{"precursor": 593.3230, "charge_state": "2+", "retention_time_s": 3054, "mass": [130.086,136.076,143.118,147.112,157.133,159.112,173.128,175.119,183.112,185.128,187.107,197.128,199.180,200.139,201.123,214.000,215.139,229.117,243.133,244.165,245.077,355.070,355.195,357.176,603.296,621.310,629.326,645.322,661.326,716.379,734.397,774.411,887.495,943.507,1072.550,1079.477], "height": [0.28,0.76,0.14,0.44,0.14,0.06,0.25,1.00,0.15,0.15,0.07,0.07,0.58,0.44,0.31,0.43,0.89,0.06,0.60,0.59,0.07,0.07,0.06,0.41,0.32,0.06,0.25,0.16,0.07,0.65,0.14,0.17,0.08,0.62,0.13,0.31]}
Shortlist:
- IQ(+0.98)NILTEEPK | 99%
Elemental formula: C52H88N12O19
Calculated mass: 1184.6289 Da
Bond coverage: 7 of 9
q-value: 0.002
Neutral mass: 1184.631 Da
Order taken from the database: T6-E8
Marked peaks: a(2) 215.14; y(6) 716.38; y(8) 943.51; b(2) 243.13; y(2) 244.17; y(1) 147.11; b(3) 357.18; y(5) 603.30; y(1)-NH3 130.09; y(9) 1072.55; y(3)-H2O 355.20

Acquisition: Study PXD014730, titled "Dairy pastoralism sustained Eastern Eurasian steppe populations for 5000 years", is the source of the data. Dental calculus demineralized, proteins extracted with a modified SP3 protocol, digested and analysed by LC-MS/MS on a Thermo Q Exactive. Sample details: organism: Homo sapiens (ancient); material: dental calculus; extract: demineralized, SP3 protein extraction. Digestion enzyme: trypsin. The mass spectrometer was Q Exactive.